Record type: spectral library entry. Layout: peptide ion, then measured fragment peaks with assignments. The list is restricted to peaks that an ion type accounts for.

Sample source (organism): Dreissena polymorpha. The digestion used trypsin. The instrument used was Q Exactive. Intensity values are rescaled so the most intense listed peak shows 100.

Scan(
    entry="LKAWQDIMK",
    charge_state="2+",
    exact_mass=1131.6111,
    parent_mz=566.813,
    msms={
    84.0450: (5, "imm(Q-NH3)"),
    84.0813: (30, "imm(K-NH3)"),
    86.0969: (37, "imm(L/I)"),
    101.0711: (8, "imm(Q)"),
    129.1023: (100, "y1-H2O"),
    130.0863: (13, "y1-NH3"),
    147.1125: (16, "y1"),
    159.0915: (13, "imm(W)"),
    242.1867: (7, "b2"),
    278.1528: (8, "y2"),
    391.2358: (5, "y3"),
    501.2079: (8, "int AWQD"),
    506.2610: (5, "y4"),
    510.2721: (8, "y8^2"),
    634.3250: (5, "y5"),
    820.3993: (7, "y6"),
    891.4404: (24, "y7")
}
)
Probability correct: 99%

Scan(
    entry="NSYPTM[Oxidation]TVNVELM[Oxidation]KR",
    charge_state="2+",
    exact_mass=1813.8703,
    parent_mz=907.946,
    msms={
    136.0758: (100, "imm(Y)"),
    171.1122: (8, "int PT-CO"),
    175.1194: (30, "y1"),
    184.0719: (8, "b2-H2O"),
    199.1080: (9, "int PT"),
    202.0830: (27, "b2"),
    243.1349: (14, "int EL"),
    346.1444: (8, "int PTM[Oxidation]"),
    347.1356: (24, "b3-H2O"),
    365.1467: (27, "b3"),
    692.3752: (11, "y5"),
    725.8755: (50, "y12^2"),
    807.4012: (9, "y13^2"),
    841.4868: (14, "y7-CH4SO"),
    905.4919: (43, "y7"),
    1004.5545: (12, "y8"),
    1105.6075: (25, "y9"),
    1386.7458: (59, "y12-CH4SO"),
    1450.7556: (34, "y12")
}
)
Probability correct: 99%

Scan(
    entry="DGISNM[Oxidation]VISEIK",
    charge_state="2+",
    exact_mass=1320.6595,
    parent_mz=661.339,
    msms={
    102.0555: (16, "imm(E)"),
    129.1024: (100, "y1-H2O"),
    130.0867: (31, "y1-NH3"),
    147.1129: (61, "y1"),
    258.1432: (21, "a3"),
    260.1971: (37, "y2"),
    286.1400: (14, "b3"),
    349.1166: (12, "int SNM[Oxidation]"),
    448.1862: (11, "int SNM[Oxidation]V"),
    476.2725: (51, "y4"),
    589.3554: (32, "y5"),
    688.4213: (26, "y6"),
    835.4623: (11, "y7"),
    885.5002: (13, "y8-CH4SO"),
    949.5020: (11, "y8"),
    972.5383: (41, "y9-CH4SO"),
    1036.5358: (31, "y9")
}
)
Probability correct: 99%

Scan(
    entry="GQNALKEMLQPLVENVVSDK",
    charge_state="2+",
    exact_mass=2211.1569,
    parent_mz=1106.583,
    msms={
    186.0877: (18, "b2"),
    299.1714: (10, "int NAL"),
    300.1292: (15, "b3"),
    349.1716: (34, "y3"),
    354.1409: (12, "b4-NH3"),
    371.1671: (35, "b4"),
    448.2406: (29, "y4"),
    456.2584: (12, "a5"),
    467.2239: (14, "b5-NH3"),
    484.2529: (21, "b5"),
    652.3646: (18, "int PLVENV"),
    661.3508: (19, "y6"),
    723.3736: (12, "b7-H2O"),
    741.3891: (27, "b7"),
    790.3964: (26, "y7"),
    872.4326: (21, "b8"),
    889.4656: (16, "y8"),
    985.5134: (21, "b9"),
    1096.5485: (11, "b10-NH3"),
    1099.6001: (100, "y10"),
    1113.5728: (42, "b10"),
    1210.6322: (21, "b11"),
    1227.6573: (17, "y11"),
    1323.7189: (10, "b12"),
    1340.7411: (23, "y12"),
    1422.7786: (10, "b13"),
    1471.7783: (25, "y13"),
    1600.8235: (26, "y14"),
    1728.9208: (17, "y15"),
    1729.9216: (20, "y15 isotope")
}
)
Probability correct: 99%